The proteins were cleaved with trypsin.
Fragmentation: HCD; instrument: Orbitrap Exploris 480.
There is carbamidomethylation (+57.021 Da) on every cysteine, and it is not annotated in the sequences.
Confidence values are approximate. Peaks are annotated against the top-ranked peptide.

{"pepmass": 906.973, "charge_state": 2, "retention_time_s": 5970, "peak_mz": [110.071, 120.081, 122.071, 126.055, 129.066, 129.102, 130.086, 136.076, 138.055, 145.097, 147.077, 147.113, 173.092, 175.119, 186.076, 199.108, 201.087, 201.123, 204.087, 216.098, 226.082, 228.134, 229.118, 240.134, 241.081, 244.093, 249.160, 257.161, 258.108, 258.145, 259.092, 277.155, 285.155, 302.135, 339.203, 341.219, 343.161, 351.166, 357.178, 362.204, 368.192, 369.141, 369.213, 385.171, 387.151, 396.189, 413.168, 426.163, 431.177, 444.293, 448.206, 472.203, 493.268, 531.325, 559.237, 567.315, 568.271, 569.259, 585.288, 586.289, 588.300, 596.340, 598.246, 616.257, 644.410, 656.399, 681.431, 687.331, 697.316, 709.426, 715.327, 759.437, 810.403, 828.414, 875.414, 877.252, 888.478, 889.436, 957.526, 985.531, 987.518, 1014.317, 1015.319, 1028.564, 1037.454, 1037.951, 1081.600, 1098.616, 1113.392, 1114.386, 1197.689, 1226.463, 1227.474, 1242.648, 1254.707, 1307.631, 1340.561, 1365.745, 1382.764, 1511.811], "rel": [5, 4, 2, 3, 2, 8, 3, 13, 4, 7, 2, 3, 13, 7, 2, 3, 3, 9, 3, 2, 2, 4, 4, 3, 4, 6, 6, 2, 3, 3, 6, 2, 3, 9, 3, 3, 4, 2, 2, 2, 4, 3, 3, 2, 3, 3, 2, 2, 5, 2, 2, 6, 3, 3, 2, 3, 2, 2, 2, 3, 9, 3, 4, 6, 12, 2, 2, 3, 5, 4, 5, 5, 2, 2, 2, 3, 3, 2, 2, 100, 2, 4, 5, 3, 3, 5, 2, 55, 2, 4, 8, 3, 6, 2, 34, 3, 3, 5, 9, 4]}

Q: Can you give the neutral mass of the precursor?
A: 1811.931 Da, obtained as 2 × (m/z − 1.00728).

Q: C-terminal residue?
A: Residue: arginine (R).

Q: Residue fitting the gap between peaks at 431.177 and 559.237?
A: The match is glutamine (Q): gap 128.060, residue mass 128.059.

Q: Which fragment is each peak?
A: y1 +R (175.119) | y4 +GVI (444.293) | y5 +S (531.325) | y6 +L (644.410) | y7 +D (759.437) | y8 +E (888.478) | y9 +P (985.531) | y9++ (493.268) | y10 +L (1098.616) | y11 +V (1197.689) | y12 +G (1254.707) | y13 +Q (1382.764) | y14 +E (1511.811) | b2 +TA (173.092) | b3 +E (302.135) | b4 +E (431.177) | b5 +Q (559.237) | b6 +G (616.257) | b7 +V (715.327) | b8 +L (828.414) | y13-NH3 (1365.745) | b4-H2O (413.168) | b6-H2O (598.246) | b7-H2O (697.316) | b8-H2O (810.403) | a2 (145.097) | a7 (687.331) | internal-AE (201.087) | internal-LS (201.123) | internal-DL (229.118) | internal-LSG-H2O (240.134) | internal-EE-H2O (241.081) | internal-EQ (258.108) | internal-LSG (258.145) | internal-EE (259.092) | internal-QGV (285.155) | internal-EEQ-H2O (369.141) | internal-EEQ (387.151)

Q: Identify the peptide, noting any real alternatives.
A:
1) TAEEQGVLPEDLSGVIR, secure

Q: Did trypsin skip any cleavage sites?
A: None present.

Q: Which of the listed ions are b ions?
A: b2, b3, b4, b5, b6, b7 and b8.

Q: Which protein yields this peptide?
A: Guanine nucleotide-binding protein G(i) subunit alpha-2 (GNAI2, F6RQC9), residues 194 to 210.